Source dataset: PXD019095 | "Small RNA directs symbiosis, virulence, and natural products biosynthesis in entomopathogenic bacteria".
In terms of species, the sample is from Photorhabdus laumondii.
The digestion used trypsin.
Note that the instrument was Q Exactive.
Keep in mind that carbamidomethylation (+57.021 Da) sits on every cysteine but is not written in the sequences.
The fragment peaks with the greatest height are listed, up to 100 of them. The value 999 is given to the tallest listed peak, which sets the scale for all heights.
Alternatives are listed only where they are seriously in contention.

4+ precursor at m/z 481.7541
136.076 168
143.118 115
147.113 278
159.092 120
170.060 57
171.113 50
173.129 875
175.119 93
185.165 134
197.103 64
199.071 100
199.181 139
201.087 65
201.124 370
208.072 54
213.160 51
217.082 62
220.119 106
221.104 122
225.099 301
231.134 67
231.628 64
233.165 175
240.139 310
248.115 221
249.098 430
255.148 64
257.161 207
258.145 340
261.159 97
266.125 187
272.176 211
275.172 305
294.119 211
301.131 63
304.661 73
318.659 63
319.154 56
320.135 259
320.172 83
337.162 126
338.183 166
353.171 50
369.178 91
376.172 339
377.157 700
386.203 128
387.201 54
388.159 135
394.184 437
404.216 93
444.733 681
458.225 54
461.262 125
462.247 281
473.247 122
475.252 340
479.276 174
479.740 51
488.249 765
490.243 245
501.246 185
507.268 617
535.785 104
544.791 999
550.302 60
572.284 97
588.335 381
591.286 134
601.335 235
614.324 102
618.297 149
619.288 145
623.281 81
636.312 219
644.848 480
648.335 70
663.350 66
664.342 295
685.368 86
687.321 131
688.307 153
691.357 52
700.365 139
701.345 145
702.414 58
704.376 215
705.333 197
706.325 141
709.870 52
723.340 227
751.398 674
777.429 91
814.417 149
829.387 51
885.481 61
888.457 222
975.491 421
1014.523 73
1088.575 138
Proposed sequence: QHAGLESIISHYLAEQK
Confidence: high, 99%
Lower-ranked matches: -
PTMs: none
Precursor error: +1.2 ppm
Backbone bonds with an ion: 15 of 16
Species: Photorhabdus laumondii
Annotation:
immonium Y 136.076
GL-CO internal 143.118
y1 147.113
GL internal 171.113
SI-CO internal 173.129
SH-CO internal 197.103
ES-H2O internal 199.071
AE internal 201.087
SI internal 201.124
ES internal 217.082
SH internal 225.099
b2-H2O 248.115
b2-NH3 249.098
y2-H2O 257.161
y2-NH3 258.145
b2 266.125
y2 275.172
HY internal 301.131
b6 2+ 318.659
b3-H2O 319.154
b3-NH3 320.135
ISH-H2O internal 320.172
b3 337.162
ISH internal 338.183
b7-H2O 2+ 353.171
b4-H2O 376.172
b4-NH3 377.157
y3-H2O 386.203
y3-H2O 13C 387.201
SHY internal 388.159
b4 394.184
y3 404.216
y7 2+ 444.733
y4-NH3 458.225
y12 3+ 473.247
y4 475.252
a5 479.276
y8-NH3 2+ 479.740
y8 2+ 488.249
b5-NH3 490.243
ISHY internal 501.246
b5 507.268
y9-H2O 2+ 535.785
y9 2+ 544.791
y5 588.335
y10 2+ 601.335
b6-H2O 618.297
b6-NH3 619.288
b6 636.312
y11 2+ 644.848
y12-H2O 2+ 700.365
b7-H2O 705.333
b7-H2O 13C 706.325
b7 723.340
y6 751.398
y7 888.457
y8 975.491
y9 1088.575